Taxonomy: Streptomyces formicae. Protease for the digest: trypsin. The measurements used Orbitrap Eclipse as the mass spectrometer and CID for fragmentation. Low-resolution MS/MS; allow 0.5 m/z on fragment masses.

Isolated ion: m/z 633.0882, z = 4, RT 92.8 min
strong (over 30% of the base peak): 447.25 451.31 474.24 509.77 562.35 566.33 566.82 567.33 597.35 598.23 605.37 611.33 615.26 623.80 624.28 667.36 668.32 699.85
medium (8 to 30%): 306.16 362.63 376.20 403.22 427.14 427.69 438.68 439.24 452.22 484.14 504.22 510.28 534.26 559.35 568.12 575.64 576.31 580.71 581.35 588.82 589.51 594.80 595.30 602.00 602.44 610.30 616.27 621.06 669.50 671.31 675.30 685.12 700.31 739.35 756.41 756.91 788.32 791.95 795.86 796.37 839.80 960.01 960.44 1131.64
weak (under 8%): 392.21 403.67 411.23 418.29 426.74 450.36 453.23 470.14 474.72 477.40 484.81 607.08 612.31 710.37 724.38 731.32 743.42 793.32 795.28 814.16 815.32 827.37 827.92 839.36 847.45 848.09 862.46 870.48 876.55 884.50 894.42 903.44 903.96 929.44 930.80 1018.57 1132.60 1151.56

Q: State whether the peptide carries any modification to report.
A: Yes, it has a TMTpro tag on the N-terminus, carbamidomethylation on C11, carbamidomethylation on C17 and a TMTpro tag on K18.

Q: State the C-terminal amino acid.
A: Lysine, i.e. K.

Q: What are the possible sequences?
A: [TMTpro]-TAQEAAAAIGC[Carbamidomethyl]ELSQIC[Carbamidomethyl]K[TMTpro] - confident

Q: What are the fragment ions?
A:
y(2)²⁺: 306.16
y(1): 451.31
y(1) isotope: 452.22
b(2): 477.40
b(9)²⁺: 566.33
b(10)²⁺: 594.80
b(3): 605.37
y(2): 611.33
y(2) isotope: 612.31
y(8)²⁺: 671.31
b(11)²⁺: 675.30
y(9)²⁺: 699.85
y(3): 724.38
b(12)²⁺: 739.35
y(10)²⁺: 756.41
b(5)-NH3: 788.32
y(11)²⁺: 791.95
b(13)²⁺: 796.37
y(12)²⁺: 827.37
b(14)²⁺: 839.80
b(6): 876.55
b(15)²⁺: 903.44
b(7)-H2O: 929.44
b(16)²⁺: 960.01
b(8): 1018.57
b(9): 1131.64
b(9) isotope: 1132.60

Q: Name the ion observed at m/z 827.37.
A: m/z 827.37 is labelled y(12)²⁺, which refers to the last 12 residues (AAIGCELSQICK), charge 2+.

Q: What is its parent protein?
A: YbaK/aminoacyl-tRNA synthetase-associated domain-containing protein (KY5_3358, A0A291QA28), residues 37 to 54.

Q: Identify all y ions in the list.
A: y1, y2, y3, y8, y9, y10, y11 and y12.

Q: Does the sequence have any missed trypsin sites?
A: Missed sites: 0.